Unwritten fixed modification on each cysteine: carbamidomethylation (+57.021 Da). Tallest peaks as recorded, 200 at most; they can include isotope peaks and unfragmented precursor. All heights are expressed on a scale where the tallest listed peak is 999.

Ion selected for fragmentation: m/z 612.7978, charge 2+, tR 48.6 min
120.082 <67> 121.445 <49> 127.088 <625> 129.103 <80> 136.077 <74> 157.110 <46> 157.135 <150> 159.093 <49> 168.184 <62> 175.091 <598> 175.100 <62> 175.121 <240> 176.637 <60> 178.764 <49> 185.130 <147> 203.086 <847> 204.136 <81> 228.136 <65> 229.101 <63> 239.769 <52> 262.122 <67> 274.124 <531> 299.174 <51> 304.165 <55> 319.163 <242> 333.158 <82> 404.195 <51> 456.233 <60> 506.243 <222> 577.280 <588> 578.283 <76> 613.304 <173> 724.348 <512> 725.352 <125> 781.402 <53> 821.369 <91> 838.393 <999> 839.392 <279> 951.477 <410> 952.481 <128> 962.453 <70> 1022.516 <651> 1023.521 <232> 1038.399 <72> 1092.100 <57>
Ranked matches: {"AMALNFAAMER": "99%"}
Modifications: none; Precursor error: +1.6 ppm; Backbone bonds with an ion: 8 of 10; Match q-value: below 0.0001; Protein match: Ankyrin-1-like isoform X1 (LOC113497879, A0A7E5VYS0); Observed mass: 1223.581 Da; Stretches of unproven order: A1-M2, A8-M9
Annotated peaks:
ion	m/z
F immonium	120.08
y1-H2O	157.11
internal-AL-CO	157.14
a2	175.09
y1	175.12
internal-AL	185.13
b2	203.09
internal-LN	228.14
internal-NF	262.12
b3	274.12
internal-ALN	299.17
y2	304.17
internal-NFA	333.16
internal-NFAA	404.20
y4	506.24
y5	577.28
y5 isotope	578.28
y6	724.35
y6 isotope	725.35
y7-NH3	821.37
y7	838.39
y7 isotope	839.39
y8	951.48
y8 isotope	952.48
y9	1022.52
y9 isotope	1023.52

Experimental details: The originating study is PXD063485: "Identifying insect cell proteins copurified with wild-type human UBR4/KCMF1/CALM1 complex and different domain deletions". The sample under study is from Trichoplusia ni. Recorded for this sample: strain: High Five cells; material: purified recombinant human UBR4/KCMF1/CALM1 complex with copurified insect proteins; extract: HisTrap affinity and size-exclusion purification. Cleaved with trypsin. The spectra come from Orbitrap Exploris 480, and fragmentation was by HCD.